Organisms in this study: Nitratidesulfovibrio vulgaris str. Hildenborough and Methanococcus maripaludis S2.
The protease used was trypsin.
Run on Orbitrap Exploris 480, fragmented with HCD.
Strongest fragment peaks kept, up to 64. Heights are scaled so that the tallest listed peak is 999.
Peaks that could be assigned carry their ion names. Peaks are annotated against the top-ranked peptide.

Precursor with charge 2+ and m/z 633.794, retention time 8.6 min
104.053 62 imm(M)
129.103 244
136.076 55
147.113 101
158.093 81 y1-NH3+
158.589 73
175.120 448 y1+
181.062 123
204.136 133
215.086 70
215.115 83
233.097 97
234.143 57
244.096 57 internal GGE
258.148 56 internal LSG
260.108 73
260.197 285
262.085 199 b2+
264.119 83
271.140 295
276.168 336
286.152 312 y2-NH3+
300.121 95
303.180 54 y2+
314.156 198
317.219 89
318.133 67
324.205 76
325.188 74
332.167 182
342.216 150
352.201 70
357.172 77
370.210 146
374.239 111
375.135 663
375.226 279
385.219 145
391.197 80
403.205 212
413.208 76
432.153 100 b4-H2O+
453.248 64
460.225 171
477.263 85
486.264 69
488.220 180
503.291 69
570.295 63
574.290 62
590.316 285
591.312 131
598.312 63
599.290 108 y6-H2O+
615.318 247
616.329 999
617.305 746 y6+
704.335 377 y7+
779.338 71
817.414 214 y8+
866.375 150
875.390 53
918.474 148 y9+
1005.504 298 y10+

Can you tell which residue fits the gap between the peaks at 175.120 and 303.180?
gap=128.060; residue=glutamine (Q); residue mass=128.059

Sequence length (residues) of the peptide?
12 amino acid residues.

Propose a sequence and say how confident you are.
* NM[Oxidation]STLSGGEAQR - 99%

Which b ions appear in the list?
b2.

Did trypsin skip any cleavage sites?
Missed cleavages: none.